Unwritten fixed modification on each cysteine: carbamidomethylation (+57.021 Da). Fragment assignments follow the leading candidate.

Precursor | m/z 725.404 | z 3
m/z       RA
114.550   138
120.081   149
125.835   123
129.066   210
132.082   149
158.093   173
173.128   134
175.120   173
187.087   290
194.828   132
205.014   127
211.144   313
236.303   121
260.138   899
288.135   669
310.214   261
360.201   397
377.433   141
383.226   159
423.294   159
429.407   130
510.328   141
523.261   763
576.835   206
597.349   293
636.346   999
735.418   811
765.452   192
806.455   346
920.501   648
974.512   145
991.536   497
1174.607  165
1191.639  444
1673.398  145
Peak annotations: y1 175.12, y3 360.20, y4 523.26, y5 636.35, y6 735.42, y7 806.46, y8 920.50, y9 991.54, y17+++ 597.35, b2 288.14, y1-NH3 158.09, y9-NH3 974.51, a2 260.14, int. PL 211.14, int. PLV 310.21, int. PLVLS 510.33
Potential peptides: {"TWPLVLSSVSLANAVLYGQR": 0.99}
Modifications: none; Elemental formula: C100H160N26O28; Calculated monoisotopic mass: 2173.1895 Da; Bonds covered: 10 of 19; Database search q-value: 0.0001; Protein's organism: Saccharomyces cerevisiae

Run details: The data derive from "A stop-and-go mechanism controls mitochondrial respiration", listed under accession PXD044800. In terms of species, the sample is from Saccharomyces cerevisiae. Sample conditions: material: mitochondria. The proteins underwent trypsin digestion. Spectra were acquired on Orbitrap Exploris 480.